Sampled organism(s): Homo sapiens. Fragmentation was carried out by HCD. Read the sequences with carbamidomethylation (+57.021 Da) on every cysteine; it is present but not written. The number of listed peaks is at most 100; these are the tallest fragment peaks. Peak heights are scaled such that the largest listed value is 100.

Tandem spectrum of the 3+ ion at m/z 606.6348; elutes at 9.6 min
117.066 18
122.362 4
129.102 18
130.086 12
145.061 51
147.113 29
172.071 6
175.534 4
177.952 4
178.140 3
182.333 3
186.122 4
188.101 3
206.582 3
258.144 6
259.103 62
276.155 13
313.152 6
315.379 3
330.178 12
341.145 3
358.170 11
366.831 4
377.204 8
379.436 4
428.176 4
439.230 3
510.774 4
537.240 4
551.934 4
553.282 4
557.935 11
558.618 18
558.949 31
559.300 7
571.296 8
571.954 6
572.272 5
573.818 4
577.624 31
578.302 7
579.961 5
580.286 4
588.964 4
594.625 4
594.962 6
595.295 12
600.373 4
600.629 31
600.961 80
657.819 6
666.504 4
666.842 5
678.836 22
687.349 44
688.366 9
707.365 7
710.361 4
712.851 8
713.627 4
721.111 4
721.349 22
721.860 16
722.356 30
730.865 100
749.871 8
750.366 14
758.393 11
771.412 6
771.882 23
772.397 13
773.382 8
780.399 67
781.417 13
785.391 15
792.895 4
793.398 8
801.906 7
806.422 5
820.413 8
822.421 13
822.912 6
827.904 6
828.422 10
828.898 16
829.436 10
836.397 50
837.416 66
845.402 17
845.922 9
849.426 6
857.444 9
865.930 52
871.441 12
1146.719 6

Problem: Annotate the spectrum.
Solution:
y1 147.113
y2 276.155
y3 377.204
y11++ 687.349
y12++ 730.865
y13++ 780.399
y14++ 837.416
y14+++ 558.618
y15++ 865.930
y15+++ 577.624
b2 145.061
b3 259.103
b4 358.170
b13++ 721.349
b15++ 836.397
y1-H2O 129.102
y1-NH3 130.086
y2-H2O 258.144
y11-NH3++ 678.836
y12-H2O++ 721.860
y12-NH3++ 722.356
y14-H2O++ 828.422
y14-NH3++ 828.898
b4-NH3 341.145
b5-NH3 428.176
a2 117.066
a4 330.178
precursor-H2O+++ 600.629
precursor-NH3+++ 600.961
internal GN 172.071
y14+++ M+1 558.949

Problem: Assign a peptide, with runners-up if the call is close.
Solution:
- SGNVSPGTRREYHTEK (confidence 0.99)